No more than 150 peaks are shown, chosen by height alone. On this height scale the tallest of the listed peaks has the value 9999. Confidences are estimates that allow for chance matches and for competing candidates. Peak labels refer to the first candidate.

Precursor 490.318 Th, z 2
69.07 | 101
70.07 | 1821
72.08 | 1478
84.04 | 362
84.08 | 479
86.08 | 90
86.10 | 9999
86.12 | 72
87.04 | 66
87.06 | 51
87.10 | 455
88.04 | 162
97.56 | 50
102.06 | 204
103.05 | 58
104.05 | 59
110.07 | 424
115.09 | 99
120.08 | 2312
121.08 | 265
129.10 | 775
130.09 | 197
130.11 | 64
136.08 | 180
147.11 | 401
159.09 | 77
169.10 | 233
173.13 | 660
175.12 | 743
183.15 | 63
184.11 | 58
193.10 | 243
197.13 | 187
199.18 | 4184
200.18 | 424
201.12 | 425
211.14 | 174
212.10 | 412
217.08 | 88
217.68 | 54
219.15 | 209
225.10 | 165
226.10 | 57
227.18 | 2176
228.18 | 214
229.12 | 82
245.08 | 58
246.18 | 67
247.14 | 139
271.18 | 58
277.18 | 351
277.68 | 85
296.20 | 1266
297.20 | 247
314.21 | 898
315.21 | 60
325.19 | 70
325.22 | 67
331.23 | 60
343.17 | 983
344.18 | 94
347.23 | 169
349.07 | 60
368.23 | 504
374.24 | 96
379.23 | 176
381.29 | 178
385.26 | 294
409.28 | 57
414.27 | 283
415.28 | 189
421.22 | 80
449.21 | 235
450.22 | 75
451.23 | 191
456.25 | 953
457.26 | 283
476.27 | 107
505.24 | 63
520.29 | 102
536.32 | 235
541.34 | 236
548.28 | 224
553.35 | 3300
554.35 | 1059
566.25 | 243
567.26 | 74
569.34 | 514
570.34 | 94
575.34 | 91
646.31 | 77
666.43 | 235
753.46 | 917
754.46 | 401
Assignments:
y1+ +R 175.12
y3+ +PL 385.26
y5+ +PA 553.35
y5++ 277.18
y6+ +L 666.43
y7+ +S 753.46
b2+ +II 227.18
b3+ +S 314.21
y2-NH3+ 271.18
y3-NH3+ 368.23
y5-NH3+ 536.32
b3-H2O+ 296.20
b4-H2O+ 409.28
a2+ 199.18
int PA 169.10
int IS-CO 173.13
int LP-CO 183.15
int IS 201.12
int LP 211.14
int LPAP 379.23
imm P 70.07
imm L/I 86.10
a2+ M+1 200.18
b2+ M+1 228.18
y5++ M+1 277.68
b3-H2O+ M+1 297.20
b3+ M+1 315.21
y5+ M+1 554.35
y7+ M+1 754.46
Suggested sequence: IISLPAPLR, 98%
Modified residues: none
Formula: C46H82N12O11
Calculated mass: 978.6226 Da
Explained intensity: 66%
Stretches of unproven order: P5-A6, P7-L8

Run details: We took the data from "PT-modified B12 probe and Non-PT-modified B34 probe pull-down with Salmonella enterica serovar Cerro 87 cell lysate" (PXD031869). The sample derives from Salmonella enterica subsp. enterica serovar Cerro. Recorded for this sample: strain: Cerro 87; material: cell lysate pull-down; medium: LB; treatment: PT-modified DNA probe B12 pull-down. For digestion, trypsin was used. The experiment used Q Exactive as its mass spectrometer.